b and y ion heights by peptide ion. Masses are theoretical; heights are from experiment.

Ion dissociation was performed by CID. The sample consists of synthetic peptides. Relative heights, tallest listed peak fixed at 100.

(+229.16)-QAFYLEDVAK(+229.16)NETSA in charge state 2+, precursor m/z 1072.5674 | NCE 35
- mz:358.229 ab:15.0 <b1>
- mz:429.266 ab:20.0 <b2>
- mz:521.220 ab:1.0 <y5>
- mz:576.334 ab:33.0 <b3>
- mz:703.372 ab:1.0 <y11^2>
- mz:739.398 ab:30.0 <b4>
- mz:784.904 ab:20.0 <y12^2>
- mz:812.461 ab:58.0 <b10^2>
- mz:852.482 ab:26.0 <b5>
- mz:858.438 ab:5.0 <y13^2>
- mz:869.482 ab:41.0 <b11^2>
- mz:878.478 ab:40.0 <y6>
- mz:893.957 ab:4.0 <y14^2>
- mz:934.004 ab:75.0 <b12^2>
- mz:949.515 ab:29.0 <y7>
- mz:981.524 ab:32.0 <b6>
- mz:984.528 ab:100.0 <b13^2>
- mz:1028.044 ab:37.0 <b14^2>
- mz:1048.584 ab:66.0 <y8>
- mz:1096.551 ab:59.0 <b7>
- mz:1163.611 ab:25.0 <y9>
- mz:1195.620 ab:20.0 <b8>
- mz:1266.657 ab:12.0 <b9>
- mz:1292.653 ab:21.0 <y10>
- mz:1405.737 ab:17.0 <y11>
- mz:1568.801 ab:16.0 <y12>
- mz:1623.915 ab:1.0 <b10>
- mz:1715.869 ab:7.0 <y13>
- mz:1786.906 ab:7.0 <y14>

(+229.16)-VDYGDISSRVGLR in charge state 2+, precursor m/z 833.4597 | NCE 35
- mz:329.239 ab:7.0 <b1>
- mz:345.224 ab:2.0 <y3>
- mz:444.293 ab:75.0 <y4>
- mz:600.394 ab:2.0 <y5>
- mz:607.329 ab:4.0 <b3>
- mz:611.831 ab:82.0 <y11^2>
- mz:661.351 ab:2.0 <b10^2>
- mz:664.350 ab:4.0 <b4>
- mz:669.344 ab:8.0 <y12^2>
- mz:687.426 ab:3.0 <y6>
- mz:689.862 ab:2.0 <b11^2>
- mz:746.404 ab:29.0 <b12^2>
- mz:774.458 ab:5.0 <y7>
- mz:779.377 ab:100.0 <b5>
- mz:887.542 ab:56.0 <y8>
- mz:892.461 ab:5.0 <b6>
- mz:979.493 ab:4.0 <b7>
- mz:1002.569 ab:6.0 <y9>
- mz:1059.591 ab:2.0 <y10>
- mz:1066.525 ab:12.0 <b8>
- mz:1222.654 ab:38.0 <y11>
- mz:1321.695 ab:3.0 <b10>
- mz:1337.681 ab:3.0 <y12>
- mz:1491.800 ab:8.0 <b12>

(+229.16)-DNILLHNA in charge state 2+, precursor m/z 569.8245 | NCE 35
- mz:204.098 ab:2.0 <y2>
- mz:341.157 ab:19.0 <y3>
- mz:345.197 ab:3.0 <b1>
- mz:454.241 ab:23.0 <y4>
- mz:459.240 ab:5.0 <b2>
- mz:468.279 ab:67.0 <b6^2>
- mz:525.301 ab:100.0 <b7^2>
- mz:685.408 ab:22.0 <b4>
- mz:794.452 ab:3.0 <y7>
- mz:798.492 ab:66.0 <b5>
- mz:935.551 ab:7.0 <b6>

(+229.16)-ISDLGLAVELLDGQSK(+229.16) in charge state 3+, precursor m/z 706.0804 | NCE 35
- mz:343.254 ab:3.7 <b1>
- mz:376.276 ab:100.0 <y1>
- mz:430.286 ab:5.6 <b2>
- mz:438.753 ab:3.7 <y6^2>
- mz:463.308 ab:96.3 <y2>
- mz:495.295 ab:5.6 <y7^2>
- mz:545.313 ab:3.7 <b3>
- mz:559.816 ab:9.3 <y8^2>
- mz:591.366 ab:29.6 <y3>
- mz:609.351 ab:9.3 <y9^2>
- mz:644.869 ab:7.4 <y10^2>
- mz:648.388 ab:63.0 <y4>
- mz:658.397 ab:16.7 <b4>
- mz:715.419 ab:3.7 <b5>
- mz:729.922 ab:3.7 <y12^2>
- mz:763.415 ab:88.9 <y5>
- mz:786.464 ab:1.9 <y13^2>
- mz:828.503 ab:25.9 <b6>
- mz:876.499 ab:18.5 <y6>
- mz:887.493 ab:3.7 <y15^2>
- mz:899.540 ab:16.7 <b7>
- mz:989.583 ab:5.6 <y7>
- mz:998.608 ab:29.6 <b8>
- mz:1118.625 ab:1.9 <y8>
- mz:1127.651 ab:16.7 <b9>
- mz:1240.735 ab:9.3 <b10>

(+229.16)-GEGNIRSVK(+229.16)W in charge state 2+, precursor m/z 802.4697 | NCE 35
- mz:287.192 ab:4.0 <b1>
- mz:416.234 ab:12.0 <b2>
- mz:472.262 ab:13.0 <b7^2>
- mz:473.256 ab:4.0 <b3>
- mz:509.324 ab:2.0 <y6^2>
- mz:521.796 ab:1.0 <b8^2>
- mz:562.355 ab:16.0 <y2>
- mz:566.345 ab:2.0 <y7^2>
- mz:587.299 ab:8.0 <b4>
- mz:594.856 ab:63.0 <y8^2>
- mz:659.377 ab:10.0 <y9^2>
- mz:661.423 ab:8.0 <y3>
- mz:700.383 ab:100.0 <b5>
- mz:748.456 ab:23.0 <y4>
- mz:856.484 ab:11.0 <b6>
- mz:904.557 ab:6.0 <y5>
- mz:943.516 ab:8.0 <b7>
- mz:1017.641 ab:9.0 <y6>
- mz:1042.584 ab:9.0 <b8>
- mz:1131.684 ab:3.0 <y7>
- mz:1188.705 ab:12.0 <y8>
- mz:1317.748 ab:2.0 <y9>

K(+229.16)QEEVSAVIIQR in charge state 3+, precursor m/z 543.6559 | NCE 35
- mz:175.119 ab:24.0 <y1>
- mz:243.666 ab:4.0 <b2^2>
- mz:303.178 ab:20.0 <y2>
- mz:308.187 ab:5.0 <b3^2>
- mz:314.711 ab:1.0 <y5^2>
- mz:350.229 ab:3.0 <y6^2>
- mz:372.708 ab:24.0 <b4^2>
- mz:393.745 ab:4.0 <y7^2>
- mz:416.262 ab:55.0 <y3>
- mz:422.242 ab:50.0 <b5^2>
- mz:443.279 ab:20.0 <y8^2>
- mz:465.758 ab:33.0 <b6^2>
- mz:486.324 ab:21.0 <b2>
- mz:501.277 ab:63.0 <b7^2>
- mz:507.801 ab:14.0 <y9^2>
- mz:529.346 ab:100.0 <y4>
- mz:550.811 ab:19.0 <b8^2>
- mz:572.322 ab:7.0 <y10^2>
- mz:607.353 ab:93.0 <b9^2>
- mz:615.366 ab:33.0 <b3>
- mz:628.414 ab:56.0 <y5>
- mz:636.351 ab:7.0 <y11^2>
- mz:663.895 ab:48.0 <b10^2>
- mz:699.451 ab:18.0 <y6>
- mz:727.924 ab:87.0 <b11^2>
- mz:744.409 ab:10.0 <b4>
- mz:786.483 ab:28.0 <y7>
- mz:843.477 ab:7.0 <b5>
- mz:885.552 ab:9.0 <y8>
- mz:930.509 ab:10.0 <b6>
- mz:1001.547 ab:2.0 <b7>
- mz:1014.594 ab:1.0 <y9>

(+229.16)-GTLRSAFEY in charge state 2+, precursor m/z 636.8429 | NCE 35
- mz:287.192 ab:2.0 <b1>
- mz:329.216 ab:9.0 <b4^2>
- mz:372.732 ab:6.0 <b5^2>
- mz:388.239 ab:3.0 <b2>
- mz:408.250 ab:5.0 <b6^2>
- mz:458.192 ab:1.0 <y3>
- mz:481.785 ab:16.0 <b7^2>
- mz:501.323 ab:6.0 <b3>
- mz:546.306 ab:100.0 <b8^2>
- mz:616.261 ab:2.0 <y5>
- mz:657.424 ab:2.0 <b4>
- mz:772.362 ab:2.0 <y6>
- mz:815.494 ab:2.0 <b6>
- mz:885.446 ab:3.0 <y7>
- mz:962.562 ab:4.0 <b7>
- mz:986.494 ab:3.0 <y8>
- mz:1091.605 ab:3.0 <b8>

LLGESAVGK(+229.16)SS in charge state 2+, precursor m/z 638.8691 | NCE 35
- mz:227.175 ab:3.0 <b2>
- mz:284.197 ab:2.0 <b3>
- mz:353.718 ab:4.0 <y5^2>
- mz:413.239 ab:8.0 <b4>
- mz:432.753 ab:2.0 <y7^2>
- mz:497.274 ab:2.0 <y8^2>
- mz:500.271 ab:3.0 <b5>
- mz:525.785 ab:17.0 <y9^2>
- mz:542.832 ab:56.0 <b9^2>
- mz:550.340 ab:13.0 <y3>
- mz:571.309 ab:15.0 <b6>
- mz:582.327 ab:3.0 <y10^2>
- mz:586.348 ab:22.0 <b10^2>
- mz:607.361 ab:100.0 <y4>
- mz:670.377 ab:24.0 <b7>
- mz:706.430 ab:40.0 <y5>
- mz:727.398 ab:4.0 <b8>
- mz:777.467 ab:14.0 <y6>
- mz:864.499 ab:21.0 <y7>
- mz:993.541 ab:1.0 <y8>
- mz:1050.563 ab:9.0 <y9>

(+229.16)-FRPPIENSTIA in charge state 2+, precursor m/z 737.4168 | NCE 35
- mz:377.239 ab:2.0 <b1>
- mz:420.768 ab:1.0 <b5^2>
- mz:485.290 ab:16.0 <b6^2>
- mz:533.340 ab:12.0 <b2>
- mz:542.311 ab:7.0 <b7^2>
- mz:585.827 ab:16.0 <b8^2>
- mz:636.351 ab:100.0 <b9^2>
- mz:692.893 ab:84.0 <b10^2>
- mz:727.445 ab:4.0 <b4>
- mz:840.529 ab:5.0 <b5>
- mz:941.494 ab:15.0 <y9>
- mz:969.572 ab:5.0 <b6>
- mz:1083.615 ab:4.0 <b7>
- mz:1097.595 ab:3.0 <y10>
- mz:1170.647 ab:4.0 <b8>
- mz:1271.695 ab:14.0 <b9>